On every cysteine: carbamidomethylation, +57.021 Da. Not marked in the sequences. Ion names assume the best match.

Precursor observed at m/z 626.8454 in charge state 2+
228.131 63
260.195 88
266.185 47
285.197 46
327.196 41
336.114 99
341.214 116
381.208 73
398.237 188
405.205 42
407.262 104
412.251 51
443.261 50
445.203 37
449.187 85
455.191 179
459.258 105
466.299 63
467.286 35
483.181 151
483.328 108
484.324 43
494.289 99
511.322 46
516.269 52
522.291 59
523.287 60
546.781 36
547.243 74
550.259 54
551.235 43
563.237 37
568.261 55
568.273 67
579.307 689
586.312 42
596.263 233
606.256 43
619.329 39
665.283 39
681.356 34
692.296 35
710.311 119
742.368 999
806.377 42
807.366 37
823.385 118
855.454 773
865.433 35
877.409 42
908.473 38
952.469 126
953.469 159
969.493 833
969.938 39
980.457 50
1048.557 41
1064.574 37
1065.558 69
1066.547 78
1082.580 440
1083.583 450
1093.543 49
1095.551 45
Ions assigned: y2 at 260.195, y3 at 407.262, y4 at 522.291, y5 at 579.307, y6 at 742.368, y7 at 855.454, y8 at 969.493, y9 at 1082.580, b4 at 398.237, b5 at 511.322, y8-NH3 at 952.469, y9-H2O at 1064.574, y9-NH3 at 1065.558, b3-H2O at 266.185, b4-NH3 at 381.208, b5-NH3 at 494.289, a5 at 483.328, int LN at 228.131, int YGD at 336.114, int LNL at 341.214, int YGDF at 483.181, y9 M+1 at 1083.583
Assignment: AVLNLYGDFIK (prob. 0.99)
Molecular formula: C60H93N13O16 | Precursor error: -8.0 ppm | Matched intensity: 68% | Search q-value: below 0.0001

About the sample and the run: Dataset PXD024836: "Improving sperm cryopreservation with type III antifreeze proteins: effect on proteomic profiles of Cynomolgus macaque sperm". Washed sperm were sonicated in lysis buffer, and protein was quantified by BCA and digested with trypsin. Peptides were separated on a 25 cm C18 column with a nanoElute UHPLC and analysed label-free on a timsTOF Pro in PASEF mode. Proteolysis was carried out with trypsin. Recorded on timsTOF Pro.